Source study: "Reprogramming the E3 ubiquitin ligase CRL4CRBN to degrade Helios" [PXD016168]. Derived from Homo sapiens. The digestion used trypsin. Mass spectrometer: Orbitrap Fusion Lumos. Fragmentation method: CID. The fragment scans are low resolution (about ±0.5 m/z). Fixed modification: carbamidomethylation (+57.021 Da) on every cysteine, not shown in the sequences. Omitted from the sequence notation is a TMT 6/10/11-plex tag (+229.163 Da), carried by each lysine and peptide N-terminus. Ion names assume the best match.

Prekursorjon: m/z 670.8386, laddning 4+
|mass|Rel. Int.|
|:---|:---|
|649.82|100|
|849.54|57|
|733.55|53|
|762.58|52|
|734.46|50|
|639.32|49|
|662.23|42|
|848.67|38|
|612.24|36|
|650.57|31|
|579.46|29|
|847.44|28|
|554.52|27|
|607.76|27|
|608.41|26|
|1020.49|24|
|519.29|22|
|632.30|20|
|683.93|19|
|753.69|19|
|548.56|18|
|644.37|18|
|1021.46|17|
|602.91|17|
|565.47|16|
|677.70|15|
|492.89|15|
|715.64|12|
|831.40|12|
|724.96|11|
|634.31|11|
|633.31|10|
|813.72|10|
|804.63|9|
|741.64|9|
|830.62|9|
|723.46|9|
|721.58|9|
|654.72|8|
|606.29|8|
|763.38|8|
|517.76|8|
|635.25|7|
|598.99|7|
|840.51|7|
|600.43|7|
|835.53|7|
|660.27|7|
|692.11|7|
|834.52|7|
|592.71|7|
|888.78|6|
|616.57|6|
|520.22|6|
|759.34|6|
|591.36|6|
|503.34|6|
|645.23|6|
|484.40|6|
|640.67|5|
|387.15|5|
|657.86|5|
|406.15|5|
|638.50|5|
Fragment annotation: 406.15 y3+, 519.29 y4+, 632.30 y5+, 733.55 y6+, 847.44 y7+, 492.89 y8++, 600.43 y11++, 649.82 y12++, 762.58 y15++, 831.40 y16++, 554.52 y16+++, 503.34 b2+, 634.31 b3+, 834.52 b5+, 1020.49 b7+, 579.46 b8++, 607.76 b9++, 741.64 b12++, 813.72 b14++, 848.67 b15++, 612.24 b16+++, 804.63 b14-H2O++, 606.29 a3+, 520.22 y4+ M+1, 633.31 y5+ M+1, 1021.46 b7+ M+1
Shortlist:
* CLMVTADHGPAVSGAHNTIICAR (99%)
Monoisotopic mass: 2679.3246 Da
Precursor mass error: +0.2 ppm
Explained intensity: 51%
Bonds covered: 15 of 22
Order not fixed by the main ion series: C1-L2, V4-T5, A6-D7, P10-A11, S13-G14, C21-R23